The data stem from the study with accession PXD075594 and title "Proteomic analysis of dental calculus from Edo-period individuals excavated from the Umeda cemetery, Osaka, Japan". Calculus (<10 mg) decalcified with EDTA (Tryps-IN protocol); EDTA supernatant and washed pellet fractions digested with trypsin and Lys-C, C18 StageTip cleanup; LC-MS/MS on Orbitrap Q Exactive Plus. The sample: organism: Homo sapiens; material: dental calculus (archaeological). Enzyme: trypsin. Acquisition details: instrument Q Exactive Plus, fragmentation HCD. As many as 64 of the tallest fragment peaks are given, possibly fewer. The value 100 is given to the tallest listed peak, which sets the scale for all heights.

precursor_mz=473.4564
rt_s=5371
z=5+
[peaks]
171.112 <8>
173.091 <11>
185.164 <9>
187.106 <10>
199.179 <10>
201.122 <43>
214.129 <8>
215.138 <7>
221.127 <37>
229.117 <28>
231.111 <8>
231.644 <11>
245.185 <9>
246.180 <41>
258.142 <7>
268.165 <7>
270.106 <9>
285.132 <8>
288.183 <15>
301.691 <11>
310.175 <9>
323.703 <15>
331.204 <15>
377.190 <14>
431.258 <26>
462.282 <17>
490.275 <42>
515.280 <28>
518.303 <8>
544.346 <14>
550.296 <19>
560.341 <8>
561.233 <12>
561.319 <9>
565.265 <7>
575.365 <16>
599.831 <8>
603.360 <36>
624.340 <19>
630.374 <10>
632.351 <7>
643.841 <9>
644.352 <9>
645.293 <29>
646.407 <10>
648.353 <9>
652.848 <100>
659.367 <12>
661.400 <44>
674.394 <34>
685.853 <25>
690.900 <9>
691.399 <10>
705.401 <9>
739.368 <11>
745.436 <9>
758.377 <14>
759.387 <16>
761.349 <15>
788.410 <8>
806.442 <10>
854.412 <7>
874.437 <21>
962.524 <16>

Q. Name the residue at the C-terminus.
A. Lysine, written K.

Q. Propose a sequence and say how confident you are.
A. GRYLLAATFGN[Deamidated]VHGVYKPGN[Deamidated]VK (confidence 0.95)

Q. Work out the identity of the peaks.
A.
246.18,y2
515.28,y5
258.14,y5++
806.44,y7
962.52,y9
550.30,y10++
599.83,y11++
685.85,y13++
759.39,y14++
214.13,b2
377.19,b3
490.28,b4
603.36,b5
674.39,b6
745.44,b7
462.28,a4
575.37,a5
270.11,int PGN[Deamidated]

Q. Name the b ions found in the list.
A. b2, b3, b4, b5, b6 and b7.

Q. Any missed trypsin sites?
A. 1 found, after R2.

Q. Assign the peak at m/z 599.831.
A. m/z 599.831 corresponds to y11++, i.e. the last 11 residues (VHGVYKPGNVK), charge 2+.

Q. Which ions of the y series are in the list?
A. y2, y5, y7, y9, y10, y11, y13 and y14.